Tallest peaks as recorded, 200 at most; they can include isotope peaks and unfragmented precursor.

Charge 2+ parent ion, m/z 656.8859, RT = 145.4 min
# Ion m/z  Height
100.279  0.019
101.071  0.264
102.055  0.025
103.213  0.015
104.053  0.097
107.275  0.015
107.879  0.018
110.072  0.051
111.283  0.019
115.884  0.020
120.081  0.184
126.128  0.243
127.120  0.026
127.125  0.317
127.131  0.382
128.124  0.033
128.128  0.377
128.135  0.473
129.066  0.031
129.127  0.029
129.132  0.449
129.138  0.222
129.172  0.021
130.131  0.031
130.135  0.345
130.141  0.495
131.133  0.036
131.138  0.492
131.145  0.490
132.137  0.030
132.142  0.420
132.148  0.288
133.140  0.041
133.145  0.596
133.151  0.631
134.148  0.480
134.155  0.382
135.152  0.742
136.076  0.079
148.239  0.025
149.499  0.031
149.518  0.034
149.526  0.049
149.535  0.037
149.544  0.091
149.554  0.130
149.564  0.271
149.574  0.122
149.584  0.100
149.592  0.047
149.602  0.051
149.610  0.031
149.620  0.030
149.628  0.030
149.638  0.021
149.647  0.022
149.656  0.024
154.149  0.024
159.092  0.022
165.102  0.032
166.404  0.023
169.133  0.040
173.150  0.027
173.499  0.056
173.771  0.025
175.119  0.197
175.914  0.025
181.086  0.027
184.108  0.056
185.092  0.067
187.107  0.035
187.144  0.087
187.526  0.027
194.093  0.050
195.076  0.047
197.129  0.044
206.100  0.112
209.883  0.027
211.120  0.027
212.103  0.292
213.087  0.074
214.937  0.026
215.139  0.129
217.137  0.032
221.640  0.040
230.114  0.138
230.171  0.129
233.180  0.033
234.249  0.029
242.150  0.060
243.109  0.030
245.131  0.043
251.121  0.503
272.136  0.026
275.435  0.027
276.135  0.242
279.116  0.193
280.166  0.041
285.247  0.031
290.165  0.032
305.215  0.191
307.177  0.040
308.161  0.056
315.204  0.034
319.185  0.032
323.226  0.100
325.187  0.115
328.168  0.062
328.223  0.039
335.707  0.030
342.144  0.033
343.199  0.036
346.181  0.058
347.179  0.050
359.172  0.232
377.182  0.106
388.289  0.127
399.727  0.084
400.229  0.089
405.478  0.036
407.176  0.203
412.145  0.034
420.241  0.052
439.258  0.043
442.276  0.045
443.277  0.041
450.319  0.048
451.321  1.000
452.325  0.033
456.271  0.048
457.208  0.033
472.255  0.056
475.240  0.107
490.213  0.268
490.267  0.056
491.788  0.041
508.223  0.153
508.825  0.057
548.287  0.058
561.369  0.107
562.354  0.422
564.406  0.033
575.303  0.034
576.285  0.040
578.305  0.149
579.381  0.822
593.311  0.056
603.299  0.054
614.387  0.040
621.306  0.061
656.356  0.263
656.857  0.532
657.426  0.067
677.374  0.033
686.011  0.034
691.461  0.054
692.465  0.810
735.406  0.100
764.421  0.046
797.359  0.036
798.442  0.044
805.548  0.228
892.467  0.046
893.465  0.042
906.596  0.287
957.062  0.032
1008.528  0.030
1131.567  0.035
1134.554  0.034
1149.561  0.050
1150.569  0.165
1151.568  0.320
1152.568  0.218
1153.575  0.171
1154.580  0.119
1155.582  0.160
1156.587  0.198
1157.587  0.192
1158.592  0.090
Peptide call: MFQTLIQK[TMTpro]
Chance of being right: 99%
Chemical formula: C54[13C]7H102N12[15N]2O15S
Precursor mass error: +2.1 ppm
Backbone bonds with an ion: 6 of 7
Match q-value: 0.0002
Source protein: ATP synthase F(0) complex subunit j, mitochondrial (Atp5mj, P56379)
Order taken from the database: M1-F2
Assigned peaks:
* 101.071 = imm. Q
* 104.053 = imm. M
* 120.081 = imm. F
* 126.128 = tag reporter
* 127.120 = tag reporter
* 127.125 = tag reporter
* 127.131 = tag reporter
* 128.124 = tag reporter
* 128.128 = tag reporter
* 128.135 = tag reporter
* 129.127 = tag reporter
* 129.132 = tag reporter
* 129.138 = tag reporter
* 130.131 = tag reporter
* 130.135 = tag reporter
* 130.141 = tag reporter
* 131.133 = tag reporter
* 131.138 = tag reporter
* 131.145 = tag reporter
* 132.137 = tag reporter
* 132.142 = tag reporter
* 132.148 = tag reporter
* 133.140 = tag reporter
* 133.145 = tag reporter
* 133.151 = tag reporter
* 134.148 = tag reporter
* 134.155 = tag reporter
* 135.152 = tag reporter
* 187.144 = internal-TL-28
* 197.129 = internal-TL-18
* 212.103 = internal-QT-18
* 215.139 = internal-TL
* 230.114 = internal-QT
* 242.150 = internal-IQ
* 251.121 = a2
* 276.135 = internal-FQ
* 279.116 = b2
* 305.215 = intact tag
* 325.187 = internal-QTL-18
* 328.223 = internal-TLI
* 343.199 = internal-QTL
* 359.172 = internal-FQT-18
* 377.182 = internal-FQT
* 407.176 = b3
* 451.321 = y1
* 452.325 = y1 isotope
* 490.213 = b4-18
* 490.267 = internal-FQTL
* 508.223 = b4
* 508.825 = y6-18(2+)
* 561.369 = y2-18
* 562.354 = y2-17
* 579.381 = y2
* 593.311 = a5
* 603.299 = b5-18
* 621.306 = b5
* 692.465 = y3
* 805.548 = y4
* 906.596 = y5

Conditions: Sample origin: Mus musculus. Digested with trypsin. Spectra were recorded on Orbitrap Fusion using HCD fragmentation.